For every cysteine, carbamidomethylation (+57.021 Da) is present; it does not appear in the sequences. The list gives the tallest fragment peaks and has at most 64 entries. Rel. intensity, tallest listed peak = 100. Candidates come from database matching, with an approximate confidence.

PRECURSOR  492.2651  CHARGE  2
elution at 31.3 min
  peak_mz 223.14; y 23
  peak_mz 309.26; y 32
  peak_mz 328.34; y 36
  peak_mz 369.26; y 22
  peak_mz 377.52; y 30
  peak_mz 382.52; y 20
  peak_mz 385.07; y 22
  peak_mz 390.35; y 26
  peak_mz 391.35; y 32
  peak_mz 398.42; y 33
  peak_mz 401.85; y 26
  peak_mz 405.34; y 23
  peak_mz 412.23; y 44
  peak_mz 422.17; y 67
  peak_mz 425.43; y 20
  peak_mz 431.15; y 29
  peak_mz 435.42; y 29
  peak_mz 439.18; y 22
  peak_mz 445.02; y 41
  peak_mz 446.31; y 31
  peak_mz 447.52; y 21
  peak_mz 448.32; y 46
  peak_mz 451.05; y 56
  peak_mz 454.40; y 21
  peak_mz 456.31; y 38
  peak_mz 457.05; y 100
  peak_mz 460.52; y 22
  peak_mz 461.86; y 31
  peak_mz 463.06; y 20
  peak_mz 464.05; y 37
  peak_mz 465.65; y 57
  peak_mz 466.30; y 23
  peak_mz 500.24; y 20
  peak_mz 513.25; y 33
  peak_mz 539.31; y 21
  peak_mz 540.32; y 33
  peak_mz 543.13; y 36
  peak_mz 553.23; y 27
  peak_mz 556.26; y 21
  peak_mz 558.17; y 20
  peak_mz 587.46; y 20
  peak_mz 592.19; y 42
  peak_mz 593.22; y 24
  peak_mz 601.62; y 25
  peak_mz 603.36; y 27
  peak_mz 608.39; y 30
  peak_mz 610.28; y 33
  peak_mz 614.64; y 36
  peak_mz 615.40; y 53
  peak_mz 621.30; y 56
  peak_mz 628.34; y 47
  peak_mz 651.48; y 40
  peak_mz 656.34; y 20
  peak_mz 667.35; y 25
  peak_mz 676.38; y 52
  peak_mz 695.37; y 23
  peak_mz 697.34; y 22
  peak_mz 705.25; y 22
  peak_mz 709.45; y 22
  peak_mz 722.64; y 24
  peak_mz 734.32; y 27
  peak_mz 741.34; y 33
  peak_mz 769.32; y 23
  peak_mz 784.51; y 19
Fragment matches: nothing assigned
First choice: not identified

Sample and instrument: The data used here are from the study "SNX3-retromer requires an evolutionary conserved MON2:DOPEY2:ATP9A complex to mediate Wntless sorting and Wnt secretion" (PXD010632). Species of origin: Homo sapiens. Recorded for this sample: strain: RPE-1; material: cell lysate; extract: GFP nanotrap immunoprecipitation; silac channels: GFP (light), GFP-SNX3 (medium), GFP-SNX12 (heavy). Proteolysis: trypsin. Instrument used: LTQ Orbitrap Velos. Fragmentation used: CID. Fragment masses are of low resolution, good to about 0.5 m/z.